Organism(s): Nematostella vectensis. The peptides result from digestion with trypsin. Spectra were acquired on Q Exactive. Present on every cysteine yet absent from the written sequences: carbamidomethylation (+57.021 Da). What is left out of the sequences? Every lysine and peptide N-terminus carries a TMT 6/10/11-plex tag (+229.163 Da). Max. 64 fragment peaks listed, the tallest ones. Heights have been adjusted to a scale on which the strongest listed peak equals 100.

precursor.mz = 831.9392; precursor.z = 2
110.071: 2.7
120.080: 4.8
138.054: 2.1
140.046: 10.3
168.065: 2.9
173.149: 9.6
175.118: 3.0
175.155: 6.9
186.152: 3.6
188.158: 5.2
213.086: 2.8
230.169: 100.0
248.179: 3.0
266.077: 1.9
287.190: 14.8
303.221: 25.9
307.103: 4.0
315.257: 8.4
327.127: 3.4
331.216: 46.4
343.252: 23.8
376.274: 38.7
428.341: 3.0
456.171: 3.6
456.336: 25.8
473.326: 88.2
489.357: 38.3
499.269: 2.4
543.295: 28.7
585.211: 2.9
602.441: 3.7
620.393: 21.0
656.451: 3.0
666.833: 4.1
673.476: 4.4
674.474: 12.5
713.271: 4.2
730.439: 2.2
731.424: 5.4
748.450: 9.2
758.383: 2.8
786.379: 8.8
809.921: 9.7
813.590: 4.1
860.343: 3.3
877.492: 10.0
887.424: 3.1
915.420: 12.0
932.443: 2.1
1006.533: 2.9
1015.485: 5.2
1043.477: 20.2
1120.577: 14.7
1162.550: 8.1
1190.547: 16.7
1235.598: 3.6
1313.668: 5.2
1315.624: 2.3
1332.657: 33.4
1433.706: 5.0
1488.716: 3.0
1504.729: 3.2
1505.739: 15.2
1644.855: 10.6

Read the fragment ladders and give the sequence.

Since the precursor at m/z 831.9392 has charge 2+, its neutral mass is 1661.864 Da.

Take water plus a proton (19.018) as the start and read the y series from the C-terminus:
y1 376.274: +357.256 = K(+229.16)
y2 473.326: +97.052 = P
y3 620.393: +147.067 = F
y4 748.450: +128.057 = Q
y5 877.492: +129.042 = E
y6 1006.533: +129.041 = E
y7 1120.577: +114.044 = N
y8 1235.598: +115.021 = D
y9 1332.657: +97.059 = P
The last y ion falls 330.21 short of MH+, which corresponds to T with the terminal +229.16

b ladder, starting at 1.007 for a proton, read from the N-terminus:
b1 331.216: +330.209 = T with the terminal +229.16
b3 543.295: +212.079 = a gap that fits D + P (order open)
b5 786.379: +243.084 = a gap that fits D + Q, or E + N, or G + W (order open)
b6 915.420: +129.041 = E
b7 1043.477: +128.057 = Q
b8 1190.547: +147.070 = F
Mass difference, last b ion to MH+ minus H2O: 454.31 = a gap that fits K(+229.16) + P (order open)

Matched to TPDNEEQFPK, 1661.867 Da calc.

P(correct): 0.99
Matched peaks: y1 = 376.274, y2 = 473.326, y3 = 620.393, y4 = 748.450, y5 = 877.492, y6 = 1006.533, y7 = 1120.577, y8 = 1235.598, y9 = 1332.657, y9²⁺ = 666.833, b1 = 331.216, b3 = 543.295, b5 = 786.379, b6 = 915.420, b7 = 1043.477, b8 = 1190.547, y4-H2O = 730.439, y4-NH3 = 731.424, y9-NH3 = 1315.624, a1 = 303.221, a5 = 758.383, a6 = 887.424, a7 = 1015.485, a8 = 1162.550, PD internal = 213.086, PDN internal = 327.127, PDNE internal = 456.171, PDNEE internal = 585.211, PDNEEQ internal = 713.271, Imm-F = 120.080, cleaved tag = 230.169